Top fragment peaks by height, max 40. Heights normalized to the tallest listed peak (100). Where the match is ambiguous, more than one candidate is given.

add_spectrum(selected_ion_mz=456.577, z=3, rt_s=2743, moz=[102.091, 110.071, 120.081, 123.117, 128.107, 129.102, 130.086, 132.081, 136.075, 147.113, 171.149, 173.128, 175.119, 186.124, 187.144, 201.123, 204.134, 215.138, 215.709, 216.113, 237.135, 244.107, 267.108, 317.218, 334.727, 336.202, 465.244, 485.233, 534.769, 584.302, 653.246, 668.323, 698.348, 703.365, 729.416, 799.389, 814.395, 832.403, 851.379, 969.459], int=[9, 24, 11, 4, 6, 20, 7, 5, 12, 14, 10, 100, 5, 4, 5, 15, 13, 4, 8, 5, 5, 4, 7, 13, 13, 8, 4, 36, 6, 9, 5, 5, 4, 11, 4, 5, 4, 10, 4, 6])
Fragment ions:
| m/z | ion |
|---|---|
| 147.113 | y1 +K |
| 204.134 | y2 +G |
| 317.218 | y3 +L |
| 703.365 | y7 |
| 832.403 | y8 +E |
| 969.459 | y9 +H |
| 485.233 | y9^2 |
| 534.769 | y10^2 +V |
| 584.302 | y11^2 +V |
| 201.123 | b2 +SI |
| 129.102 | y1-18 |
| 130.086 | y1-17 |
| 186.124 | y2-18 |
| 814.395 | y8-18 |
| 173.128 | a2 |
| 237.135 | int(VH) |
| 267.108 | int(HE) |
| 336.202 | int(VVH) |
| 465.244 | int(VVHE) |
| 110.071 | imm H |
Proposed sequence: SIVVHEGVDDLGK (confidence 0.99)
Modified residues: none
Calculated monoisotopic mass: 1366.7092 Da
Backbone bonds with an ion: 8 of 12
Measured neutral mass: 1366.709 Da

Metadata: Proteins were proteolysed with trypsin. Mass spectrometer: Q Exactive HF-X. Fragmentation method: HCD.